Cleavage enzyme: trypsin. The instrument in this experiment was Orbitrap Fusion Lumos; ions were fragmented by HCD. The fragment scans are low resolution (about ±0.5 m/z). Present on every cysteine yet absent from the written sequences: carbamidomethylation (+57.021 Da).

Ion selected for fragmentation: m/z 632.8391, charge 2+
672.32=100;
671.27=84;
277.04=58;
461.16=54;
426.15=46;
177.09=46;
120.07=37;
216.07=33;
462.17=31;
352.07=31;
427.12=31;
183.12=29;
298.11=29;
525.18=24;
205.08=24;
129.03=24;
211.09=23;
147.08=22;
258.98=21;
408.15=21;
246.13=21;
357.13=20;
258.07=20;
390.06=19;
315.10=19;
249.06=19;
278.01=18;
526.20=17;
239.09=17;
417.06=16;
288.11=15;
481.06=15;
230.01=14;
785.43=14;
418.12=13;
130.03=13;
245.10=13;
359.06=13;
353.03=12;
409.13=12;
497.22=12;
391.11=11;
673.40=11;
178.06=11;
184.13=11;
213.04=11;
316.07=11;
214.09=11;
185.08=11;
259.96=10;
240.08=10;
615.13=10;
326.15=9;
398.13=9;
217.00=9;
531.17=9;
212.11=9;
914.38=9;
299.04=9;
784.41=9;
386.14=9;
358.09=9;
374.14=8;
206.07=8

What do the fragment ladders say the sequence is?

The neutral mass calculated from the precursor m/z 632.8391 and charge 2+ is 1263.664 Da.

With water plus a proton (19.018) as the starting point, the y ladder from the C-terminus reads:
y1 147.08: +128.06 = K/Q
y2 246.13: +99.05 = V
y3 374.14: +128.01 = K/Q
y4 461.16: +87.02 = S
y6 671.27: +210.11 = a gap, perhaps L/I + P
y7 784.41: +113.14 = L/I
Delta (MH+ - last y): 480.26 = an unread stretch

b ladder (N-terminus first), start = proton (1.007):
b2 205.08: +204.07 = a gap, perhaps F + G, or G + M(+15.99)
b3 352.07: +146.99 = a gap consistent with F, or M(+15.99)
b4 481.06: +128.99 = E

These steps get as far as (204.07 Da)(146.99 Da)EL(210.11 Da)S(K/Q)V(K/Q), leaving the gaps open. Any L could be I.

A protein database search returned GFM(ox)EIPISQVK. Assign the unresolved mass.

204.07: GF, 204.090 by calculation
146.99: M(ox), 147.035 by calculation
210.11: PI, 210.137 by calculation
The whole peptide comes to 1263.653 Da, against 1263.664 measured.

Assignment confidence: near certain
Interpreted peaks:
147.08: y1
246.13: y2
374.14: y3
461.16: y4
671.27: y6
784.41: y7
205.08: b2
352.07: b3
481.06: b4
129.03: y1-H2O
357.13: y3-NH3
177.09: a2
120.07: imm(F)